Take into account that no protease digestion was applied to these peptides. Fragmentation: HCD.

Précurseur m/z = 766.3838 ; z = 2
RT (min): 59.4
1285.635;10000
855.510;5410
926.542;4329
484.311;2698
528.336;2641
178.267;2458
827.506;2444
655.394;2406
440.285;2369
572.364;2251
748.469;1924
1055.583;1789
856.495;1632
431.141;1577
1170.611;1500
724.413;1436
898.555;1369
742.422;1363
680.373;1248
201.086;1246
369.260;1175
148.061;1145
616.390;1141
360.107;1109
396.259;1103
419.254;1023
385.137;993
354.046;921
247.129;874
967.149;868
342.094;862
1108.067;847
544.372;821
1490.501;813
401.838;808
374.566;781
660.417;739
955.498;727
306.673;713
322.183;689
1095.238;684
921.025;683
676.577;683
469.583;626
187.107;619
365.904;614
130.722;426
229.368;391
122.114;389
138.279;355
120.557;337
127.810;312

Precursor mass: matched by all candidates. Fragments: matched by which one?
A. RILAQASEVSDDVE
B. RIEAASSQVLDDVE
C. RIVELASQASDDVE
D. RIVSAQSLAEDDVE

D, i.e. RIVSAQSLAEDDVE. Count the b and y ions that match: 5 for A, 5 for B, 6 for C and 10 for D.

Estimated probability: 0.99
Assigned peaks: 148.061 y1; 247.129 y2; 369.260 b3; 655.394 b6; 742.422 b7; 855.510 b8; 926.542 b9; 1055.583 b10; 1170.611 b11; 1285.635 b12; 724.413 b7-18; 419.254 b8-18^2; 827.506 a8; 187.107 int. VS; 201.086 int. AE; 342.094 int. EDD-18; 360.107 int. EDD; 431.141 int. AEDD